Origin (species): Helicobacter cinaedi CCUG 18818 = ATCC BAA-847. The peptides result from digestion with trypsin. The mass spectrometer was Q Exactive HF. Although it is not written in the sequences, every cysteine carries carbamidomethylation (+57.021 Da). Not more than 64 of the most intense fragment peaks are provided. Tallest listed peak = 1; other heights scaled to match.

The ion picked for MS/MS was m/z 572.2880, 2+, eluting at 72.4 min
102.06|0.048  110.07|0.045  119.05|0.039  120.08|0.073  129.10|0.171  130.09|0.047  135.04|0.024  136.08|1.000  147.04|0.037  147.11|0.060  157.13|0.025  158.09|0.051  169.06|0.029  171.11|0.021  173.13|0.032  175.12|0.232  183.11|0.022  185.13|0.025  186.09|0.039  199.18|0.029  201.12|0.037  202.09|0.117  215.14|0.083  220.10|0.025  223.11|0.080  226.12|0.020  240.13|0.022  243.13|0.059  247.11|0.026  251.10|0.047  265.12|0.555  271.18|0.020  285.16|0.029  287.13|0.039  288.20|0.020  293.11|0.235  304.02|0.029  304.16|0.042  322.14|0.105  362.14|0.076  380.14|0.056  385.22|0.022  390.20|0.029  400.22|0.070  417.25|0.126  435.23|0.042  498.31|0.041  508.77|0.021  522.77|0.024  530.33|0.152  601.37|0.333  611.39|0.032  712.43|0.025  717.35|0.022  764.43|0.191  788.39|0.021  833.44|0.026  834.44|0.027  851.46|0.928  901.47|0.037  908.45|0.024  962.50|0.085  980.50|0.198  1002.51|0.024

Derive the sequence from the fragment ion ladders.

Precursor neutral mass is 1142.561 Da (m/z 572.2880, charge state 2+).

Beginning at water plus a proton (19.018), read the y ions from the C-terminus:
y1 175.12: +156.10 = R
y2 304.16: +129.04 = E
y3 417.25: +113.09 = L/I
y4 530.33: +113.08 = L/I
y5 601.37: +71.04 = A
y6 764.43: +163.06 = Y
y7 851.46: +87.03 = S
y8 980.50: +129.04 = E
Remainder from the last y ion to MH+: 163.07 = Y

Reading the b ions from the N-terminus, with a proton (1.007) as the start:
b2 293.11: +292.10 = a gap that fits E + Y (order open)
b3 380.14: +87.03 = S

Peptide match YESYAILER; calc. mass 1142.561 Da. Note that the steps do not separate L from I.

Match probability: 0.99
Marked peaks:
| m/z | ion |
|---|---|
| 102.06 | Imm-E |
| 136.08 | Imm-Y |
| 157.13 | AI-CO internal |
| 158.09 | y1-NH3 |
| 175.12 | y1 |
| 185.13 | AI internal |
| 215.14 | LE-CO internal |
| 223.11 | SY-CO internal |
| 243.13 | LE internal |
| 251.10 | SY internal |
| 265.12 | a2 |
| 287.13 | y2-NH3 |
| 293.11 | b2 |
| 304.16 | y2 |
| 322.14 | SYA internal |
| 362.14 | b3-H2O |
| 380.14 | b3 |
| 400.22 | y3-NH3 |
| 417.25 | y3 |
| 435.23 | SYAI internal |
| 530.33 | y4 |
| 601.37 | y5 |
| 764.43 | y6 |
| 833.44 | y7-H2O |
| 834.44 | y7-NH3 |
| 851.46 | y7 |
| 962.50 | y8-H2O |
| 980.50 | y8 |